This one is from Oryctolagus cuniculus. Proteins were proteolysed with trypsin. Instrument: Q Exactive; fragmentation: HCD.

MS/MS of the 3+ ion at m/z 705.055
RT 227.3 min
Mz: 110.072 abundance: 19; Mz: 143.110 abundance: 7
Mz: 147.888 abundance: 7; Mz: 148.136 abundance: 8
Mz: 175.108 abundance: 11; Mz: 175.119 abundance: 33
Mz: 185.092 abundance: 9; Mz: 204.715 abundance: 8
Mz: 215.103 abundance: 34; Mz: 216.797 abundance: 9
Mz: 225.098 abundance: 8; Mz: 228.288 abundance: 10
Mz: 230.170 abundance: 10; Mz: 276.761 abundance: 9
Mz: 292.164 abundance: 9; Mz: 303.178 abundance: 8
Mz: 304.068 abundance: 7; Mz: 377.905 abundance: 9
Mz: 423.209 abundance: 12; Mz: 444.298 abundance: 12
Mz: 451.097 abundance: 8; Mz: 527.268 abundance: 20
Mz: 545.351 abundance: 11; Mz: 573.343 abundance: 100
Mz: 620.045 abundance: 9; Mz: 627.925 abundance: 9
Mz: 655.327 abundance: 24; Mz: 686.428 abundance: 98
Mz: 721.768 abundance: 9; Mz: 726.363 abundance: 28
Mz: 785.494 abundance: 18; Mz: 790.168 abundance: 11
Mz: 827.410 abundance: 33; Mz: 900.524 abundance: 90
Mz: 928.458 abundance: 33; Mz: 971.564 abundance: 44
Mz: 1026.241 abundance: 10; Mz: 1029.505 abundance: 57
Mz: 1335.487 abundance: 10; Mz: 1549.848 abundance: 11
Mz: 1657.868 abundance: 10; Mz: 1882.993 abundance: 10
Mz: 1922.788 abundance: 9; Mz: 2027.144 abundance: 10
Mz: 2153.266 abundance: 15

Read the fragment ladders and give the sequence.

The precursor m/z of 705.055 at charge 3+ translates to a neutral mass of 2112.143 Da.

From a start of water plus a proton (19.018), the y ions read from the C-terminal end:
y1 175.119: +156.101 = R
y2 303.178: +128.059 = Q
y4 527.268: +224.090 = maybe H + S; order not shown
y5 655.327: +128.059 = Q
y6 726.363: +71.036 = A
y7 827.410: +101.047 = T
y8 928.458: +101.048 = T
y9 1029.505: +101.047 = T
From the last y ion up to MH+: 1083.65 = a gap that this step does not resolve

b series, N-terminal residue first, counted from a proton (1.007):
b2 444.298: +443.291 = maybe L/I + T, after taking off the terminal +229.16; order not shown
b3 573.343: +129.045 = E
b4 686.428: +113.085 = L/I
b5 785.494: +99.066 = V
b6 900.524: +115.030 = D
b7 971.564: +71.040 = A

Given the precursor mass, the b ion at 971.564 and the y ion at 1029.505 break bonds that are 113.09 apart: L/I

Sequence with mass gaps: [gap 443.291]ELVDALTTTAQ[gap 224.090]QR. Read L as L or I.

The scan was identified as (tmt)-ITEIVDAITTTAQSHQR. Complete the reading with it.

The gap of 443.291 is (tmt)-IT, calculated 443.295.
The gap of 224.090 is SH, calculated 224.091.
Whole peptide: calculated 2112.138 Da, measured 2112.143.

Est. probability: 0.99
Fragment ions: 175.119 (y1+), 303.178 (y2+), 527.268 (y4+), 655.327 (y5+), 726.363 (y6+), 827.410 (y7+), 928.458 (y8+), 1029.505 (y9+), 444.298 (b2+), 573.343 (b3+), 686.428 (b4+), 785.494 (b5+), 900.524 (b6+), 971.564 (b7+), 423.209 (y3-NH3+), 545.351 (a3+), 215.103 (internal VD), 225.098 (internal SH), 110.072 (Imm-H), 230.170 (intact tag)